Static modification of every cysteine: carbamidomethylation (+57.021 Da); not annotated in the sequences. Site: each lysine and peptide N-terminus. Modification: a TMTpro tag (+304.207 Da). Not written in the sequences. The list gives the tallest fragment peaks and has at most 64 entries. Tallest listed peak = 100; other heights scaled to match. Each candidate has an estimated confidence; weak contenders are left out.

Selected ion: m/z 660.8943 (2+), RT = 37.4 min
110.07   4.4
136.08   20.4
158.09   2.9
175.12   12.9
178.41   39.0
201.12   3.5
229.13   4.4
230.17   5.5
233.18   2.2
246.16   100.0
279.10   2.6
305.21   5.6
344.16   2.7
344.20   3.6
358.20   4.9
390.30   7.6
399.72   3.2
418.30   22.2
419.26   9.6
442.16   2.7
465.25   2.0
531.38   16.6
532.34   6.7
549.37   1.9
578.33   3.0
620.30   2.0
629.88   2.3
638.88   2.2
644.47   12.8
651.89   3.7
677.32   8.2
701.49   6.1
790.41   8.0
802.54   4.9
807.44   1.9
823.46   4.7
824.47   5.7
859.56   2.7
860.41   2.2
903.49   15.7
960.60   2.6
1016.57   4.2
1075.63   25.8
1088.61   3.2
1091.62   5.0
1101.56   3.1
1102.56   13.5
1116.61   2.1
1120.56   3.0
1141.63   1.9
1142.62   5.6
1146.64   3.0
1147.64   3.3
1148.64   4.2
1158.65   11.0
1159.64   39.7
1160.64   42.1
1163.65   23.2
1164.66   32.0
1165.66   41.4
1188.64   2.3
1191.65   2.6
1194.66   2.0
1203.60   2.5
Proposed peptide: LLLGTGTDAR
Probability: 99%
Also possible: n/a
Intensity explained: 41%
Bonds covered: 9 of 9
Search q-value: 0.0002
From protein: Tumor necrosis factor receptor superfamily member 18 (TNFRSF18, Q9Y5U5)
Position in protein: 39-48
Species: Homo sapiens
Neutral mass: 1319.774 Da
Order not shown by the fragments: none
Annotation: [(158.09, "y1-NH3"), (175.12, "y1"), (229.13, "y2-NH3"), (246.16, "y2"), (305.21, "cleaved tag"), (344.16, "y3-NH3"), (390.30, "a1"), (418.30, "b1"), (531.38, "b2"), (620.30, "y6"), (644.47, "b3"), (651.89, "prec-H2O^2"), (677.32, "y7"), (701.49, "b4"), (790.41, "y8"), (802.54, "b5"), (859.56, "b6"), (903.49, "y9"), (960.60, "b7"), (1075.63, "b8")]

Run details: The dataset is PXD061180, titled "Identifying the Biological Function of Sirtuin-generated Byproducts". Sample origin: Homo sapiens. Recorded for this sample: strain: HCT116; material: cell lysate; extract: soluble fraction after 48-58 °C heat gradient; multiplexed treatments: water control, O-acetyl-ADP-ribose, ADP-ribose, nicotinamide, NAD, AMP (1 mM each). Digestion of the proteins employed trypsin. The instrument was Orbitrap Fusion Lumos, and the fragmentation method was HCD.